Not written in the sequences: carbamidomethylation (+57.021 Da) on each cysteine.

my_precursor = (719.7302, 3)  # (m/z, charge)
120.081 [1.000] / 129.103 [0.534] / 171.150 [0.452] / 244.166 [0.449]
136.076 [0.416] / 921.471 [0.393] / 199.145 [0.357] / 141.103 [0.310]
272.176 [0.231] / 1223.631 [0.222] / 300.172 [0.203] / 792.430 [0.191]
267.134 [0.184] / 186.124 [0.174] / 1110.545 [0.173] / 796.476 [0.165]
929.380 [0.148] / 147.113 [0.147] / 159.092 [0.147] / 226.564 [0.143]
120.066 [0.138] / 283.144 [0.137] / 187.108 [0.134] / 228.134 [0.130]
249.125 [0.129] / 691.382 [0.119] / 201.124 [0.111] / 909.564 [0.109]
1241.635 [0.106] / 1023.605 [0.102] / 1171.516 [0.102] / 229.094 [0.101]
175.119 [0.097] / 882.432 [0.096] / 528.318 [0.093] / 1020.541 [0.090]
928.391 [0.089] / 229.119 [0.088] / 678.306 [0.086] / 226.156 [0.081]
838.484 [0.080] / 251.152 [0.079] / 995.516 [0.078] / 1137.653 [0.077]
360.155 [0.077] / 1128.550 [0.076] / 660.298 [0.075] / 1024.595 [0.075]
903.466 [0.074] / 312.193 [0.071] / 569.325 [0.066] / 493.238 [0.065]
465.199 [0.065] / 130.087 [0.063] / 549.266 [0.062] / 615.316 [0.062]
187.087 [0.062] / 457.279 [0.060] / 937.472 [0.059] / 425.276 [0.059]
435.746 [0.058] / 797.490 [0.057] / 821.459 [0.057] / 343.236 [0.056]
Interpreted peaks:
* 129.103 = y1-H2O
* 130.087 = y1-NH3
* 136.076 = Imm-Y
* 147.113 = y1
* 159.092 = Imm-W
* 226.156 = y2-H2O
* 244.166 = y2
* 272.176 = a2
* 300.172 = b2
* 312.193 = int. PTL
* 343.236 = y3
* 425.276 = int. PTLI
* 457.279 = y4
* 465.199 = int. ETYA
* 528.318 = y5
* 569.325 = b10²⁺
* 691.382 = y6
* 792.430 = y7
* 796.476 = b7
* 903.466 = y8-H2O
* 909.564 = b8
* 921.471 = y8
* 1020.541 = y9
* 1023.605 = b9
* 1137.653 = b10
Suggested sequence: LWGKPTLINNVETYANVPK - almost certain, 99%
Modifications: none
Formula: C100H157N25O28
Calculated mass: 2156.1630 Da
Share of listed intensity explained: 41%
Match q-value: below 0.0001
Protein's organism: Fervidobacterium pennivorans
Precursor neutral mass: 2156.169 Da
Order not fixed by the main ion series: L1-W2, G3-L7

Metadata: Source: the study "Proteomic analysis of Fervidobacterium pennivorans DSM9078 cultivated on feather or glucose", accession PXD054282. The sample was taken from Fervidobacterium pennivorans DSM 9078. Experimental condition: strain: DSM 9078; genome: CP003260. The protease used was trypsin. Source instrument: Orbitrap Exploris 480.